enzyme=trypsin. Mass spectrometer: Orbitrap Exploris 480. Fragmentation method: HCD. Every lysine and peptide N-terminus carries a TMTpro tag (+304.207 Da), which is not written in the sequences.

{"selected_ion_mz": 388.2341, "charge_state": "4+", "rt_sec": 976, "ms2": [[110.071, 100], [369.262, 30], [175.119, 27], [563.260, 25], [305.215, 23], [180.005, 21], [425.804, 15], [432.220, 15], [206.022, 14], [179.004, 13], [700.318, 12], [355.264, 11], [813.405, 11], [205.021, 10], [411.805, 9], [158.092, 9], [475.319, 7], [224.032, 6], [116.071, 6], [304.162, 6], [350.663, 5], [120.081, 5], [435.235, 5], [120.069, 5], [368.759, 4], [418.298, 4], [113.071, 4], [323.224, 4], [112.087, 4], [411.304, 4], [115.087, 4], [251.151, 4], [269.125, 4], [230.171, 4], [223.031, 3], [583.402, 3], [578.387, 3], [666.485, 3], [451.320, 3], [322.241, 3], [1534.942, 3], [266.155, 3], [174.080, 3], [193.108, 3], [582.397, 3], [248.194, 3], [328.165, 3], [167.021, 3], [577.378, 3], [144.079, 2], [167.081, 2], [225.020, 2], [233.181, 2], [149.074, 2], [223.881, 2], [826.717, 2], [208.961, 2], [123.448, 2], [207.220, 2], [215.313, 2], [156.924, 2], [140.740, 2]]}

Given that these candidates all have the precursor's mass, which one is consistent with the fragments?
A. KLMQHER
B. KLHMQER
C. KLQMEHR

B. Matched ions (b and y): 7 for A, 9 for B and 6 for C.

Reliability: 0.99
Fragment annotation: immonium H at 110.071, b1 2+ at 369.262, y1 at 175.119, y4 at 563.260, tag ion at 305.215, b2 2+ at 425.804, y3 at 432.220, y5 at 700.318, y6 at 813.405, y1-NH3 at 158.092, y2 at 304.162, y5 2+ at 350.663, immonium R-NH3 at 112.087, LH internal at 251.151